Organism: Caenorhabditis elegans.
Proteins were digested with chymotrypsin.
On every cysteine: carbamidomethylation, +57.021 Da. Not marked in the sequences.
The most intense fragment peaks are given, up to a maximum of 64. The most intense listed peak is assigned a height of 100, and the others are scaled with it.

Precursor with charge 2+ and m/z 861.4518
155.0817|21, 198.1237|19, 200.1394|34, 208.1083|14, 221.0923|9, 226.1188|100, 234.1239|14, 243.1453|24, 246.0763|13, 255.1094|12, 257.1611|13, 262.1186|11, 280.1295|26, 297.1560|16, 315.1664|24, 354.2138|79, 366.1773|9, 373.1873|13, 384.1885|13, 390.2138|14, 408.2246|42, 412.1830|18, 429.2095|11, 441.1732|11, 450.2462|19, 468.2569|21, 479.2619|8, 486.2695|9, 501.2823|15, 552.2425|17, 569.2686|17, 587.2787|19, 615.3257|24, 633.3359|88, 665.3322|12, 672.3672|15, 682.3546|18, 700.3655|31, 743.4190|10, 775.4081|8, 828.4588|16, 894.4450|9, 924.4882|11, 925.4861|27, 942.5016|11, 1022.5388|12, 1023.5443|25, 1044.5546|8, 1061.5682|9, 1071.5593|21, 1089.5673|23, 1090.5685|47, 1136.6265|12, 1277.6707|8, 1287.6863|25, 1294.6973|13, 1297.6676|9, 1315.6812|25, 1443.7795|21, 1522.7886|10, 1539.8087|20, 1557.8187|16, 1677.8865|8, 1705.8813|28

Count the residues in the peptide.
16 amino acid residues.

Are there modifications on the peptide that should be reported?
Modifications to report: none.

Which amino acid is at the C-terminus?
Phenylalanine, i.e. F.

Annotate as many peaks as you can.
- b(2)-H2O, 226.1188
- y(6), 633.3359
- internal PGAK, 354.2138
- y(3), 408.2246
- internal AK, 200.1394
- b(7), 700.3655
- y(2), 280.1295
- internal KN, 243.1453
- b(3), 315.1664
- b(10), 1089.5673
- internal PG, 155.0817
- b(10)-H2O, 1071.5593
- internal PGAKN, 468.2569
- b(6), 587.2787
- b(4)-NH3, 412.1830
- b(7)-H2O, 682.3546
- b(6)-H2O, 569.2686
- b(8), 828.4588
- b(3)-H2O, 297.1560
- a(7), 672.3672
- y(3)-H2O, 390.2138
- internal GAK, 257.1611
- internal FPGA, 373.1873
- y(9), 1022.5388
- y(2)-H2O, 262.1186
- b(4), 429.2095
- b(9), 942.5016
- b(9)-H2O, 924.4882
- y(8), 894.4450
- a(10), 1061.5682
- y(4), 479.2619

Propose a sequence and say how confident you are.
KDANGTIKNFPGAKNF (99%)

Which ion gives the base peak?
The ion observed at m/z 226.1188 is b(2)-H2O. It represents the first 2 residues (KD), charge 1+ after loss of water.

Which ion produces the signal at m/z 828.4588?
You are looking at b(8) at m/z 828.4588, which corresponds to the first 8 residues (KDANGTIK), charge 1+.

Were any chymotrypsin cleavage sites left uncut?
No site was missed.

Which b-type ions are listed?
b3, b4, b6, b7, b8, b9 and b10.